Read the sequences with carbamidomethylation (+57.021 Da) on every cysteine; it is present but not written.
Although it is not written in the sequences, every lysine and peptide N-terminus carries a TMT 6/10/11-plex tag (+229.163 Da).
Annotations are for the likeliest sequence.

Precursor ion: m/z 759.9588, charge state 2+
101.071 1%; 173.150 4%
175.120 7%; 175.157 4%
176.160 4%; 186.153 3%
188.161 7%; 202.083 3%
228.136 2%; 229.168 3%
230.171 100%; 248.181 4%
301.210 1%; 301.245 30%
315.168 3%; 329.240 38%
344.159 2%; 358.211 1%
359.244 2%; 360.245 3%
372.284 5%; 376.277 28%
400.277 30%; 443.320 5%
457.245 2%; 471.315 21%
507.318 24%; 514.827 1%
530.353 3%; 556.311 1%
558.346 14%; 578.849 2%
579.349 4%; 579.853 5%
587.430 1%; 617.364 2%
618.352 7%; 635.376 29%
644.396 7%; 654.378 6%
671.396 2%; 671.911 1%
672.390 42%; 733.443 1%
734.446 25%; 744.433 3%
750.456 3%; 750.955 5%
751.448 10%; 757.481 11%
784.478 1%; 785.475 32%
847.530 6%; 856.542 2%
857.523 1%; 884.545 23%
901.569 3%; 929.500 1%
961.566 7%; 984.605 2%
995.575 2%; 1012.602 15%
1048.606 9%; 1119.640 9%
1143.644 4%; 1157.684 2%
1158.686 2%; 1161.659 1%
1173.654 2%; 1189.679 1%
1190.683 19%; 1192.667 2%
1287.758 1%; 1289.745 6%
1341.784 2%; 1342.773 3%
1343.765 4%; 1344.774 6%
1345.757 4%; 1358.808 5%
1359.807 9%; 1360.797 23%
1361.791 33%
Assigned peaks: 376.277: y1 +K; 507.318: y2 +M; 635.376: y3 +Q; 734.446: y4 +V; 847.530: y5 +I; 961.566: y6 +N; 1048.606: y7 +S; 1119.640: y8 +A; 1190.683: y9 +A; 329.240: b1 +V; 400.277: b2 +A; 471.315: b3 +A; 558.346: b4 +S; 672.390: b5 +N; 785.475: b6 +I; 884.545: b7 +V; 1012.602: b8 +Q; 1143.644: b9 +M; 617.364: y3-H2O; 618.352: y3-NH3; 1173.654: y9-NH3; 654.378: b5-H2O; 995.575: b8-NH3; 301.245: a1; 372.284: a2; 443.320: a3; 530.353: a4; 644.396: a5; 757.481: a6; 856.542: a7; 984.605: a8; 750.955: p-H2O^2+; 751.448: p-NH3^2+; 202.083: SN internal; 228.136: NI internal; 315.168: SNI internal; 344.159: AASN internal; 101.071: imm. Q; 230.171: tag ion
Possible peptides:
1. VAASNIVQMK (99%)
Calculated mass: 1517.9005 Da | Bonds covered: 9 of 9 | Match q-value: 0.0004 | Source protein: Proteasome subunit beta type-2 (PSMB2, P49721) | Protein positions: 20-29 | Organism: Homo sapiens | Precursor neutral mass: 1517.903 Da | Order taken from the database: none

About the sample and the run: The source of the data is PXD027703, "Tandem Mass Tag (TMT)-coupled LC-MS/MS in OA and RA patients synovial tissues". Source species: Homo sapiens. Sample conditions: run type: fraction series; material: synovial tissue; mixed groups: rheumatoid arthritis pools and osteoarthritis pools; extract: high pH reversed-phase peptide fraction. Digested with trypsin. Recorded with HCD fragmentation (instrument: Q Exactive).